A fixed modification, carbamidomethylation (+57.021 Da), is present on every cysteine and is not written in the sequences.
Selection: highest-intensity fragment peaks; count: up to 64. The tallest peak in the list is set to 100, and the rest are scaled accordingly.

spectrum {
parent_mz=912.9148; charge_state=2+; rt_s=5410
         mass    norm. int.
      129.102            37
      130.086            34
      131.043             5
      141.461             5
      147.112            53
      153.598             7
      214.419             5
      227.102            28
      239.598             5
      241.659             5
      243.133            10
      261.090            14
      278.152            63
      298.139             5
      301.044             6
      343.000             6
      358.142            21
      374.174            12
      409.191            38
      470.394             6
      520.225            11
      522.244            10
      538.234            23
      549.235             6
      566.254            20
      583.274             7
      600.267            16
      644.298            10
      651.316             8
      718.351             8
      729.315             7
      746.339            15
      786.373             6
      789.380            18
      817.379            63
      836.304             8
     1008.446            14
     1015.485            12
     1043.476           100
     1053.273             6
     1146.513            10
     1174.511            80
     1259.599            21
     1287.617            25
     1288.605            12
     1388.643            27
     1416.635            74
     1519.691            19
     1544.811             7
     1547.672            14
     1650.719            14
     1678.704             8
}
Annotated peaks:
- y1, 147.112
- y2, 278.152
- y3, 409.191
- y4, 538.234
- y5, 651.316
- b9, 1043.476
- b9++, 522.244
- b10, 1174.511
- b11++, 644.298
- b12, 1416.635
- b13, 1547.672
- b14, 1678.704
- y1-H2O, 129.102
- y1-NH3, 130.086
- y4-H2O, 520.225
- a10, 1146.513
- a12, 1388.643
- a13, 1519.691
- a14, 1650.719
- int IE, 243.133
- int EM, 261.090
- int EMI, 374.174
Likeliest peptide: LREQ[-17.0265]GYAP[+15.9949]EMIEMMK - 0.25 / LREQ[-17.0265]GYAPEM[+15.9949]IEMMK - 0.15
Positional isomers that this scan does not fully resolve.
Neutral mass: 1823.815 Da

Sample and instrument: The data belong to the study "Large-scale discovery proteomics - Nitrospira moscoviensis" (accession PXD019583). The biological material was derived from Nitrospira moscoviensis. Sample details: run type: fraction series; strain: M-1; genome: NZ_CP011801.1; material: cells; medium: NOB mineral salts medium with nitrite; setting: membrane bioreactor, steady state; extract: soluble protein fraction, high pH reversed-phase fractionated; fraction: high pH fraction 4. Proteins were subjected to digestion with trypsin. The mass spectrometer used for acquisition was Q Exactive.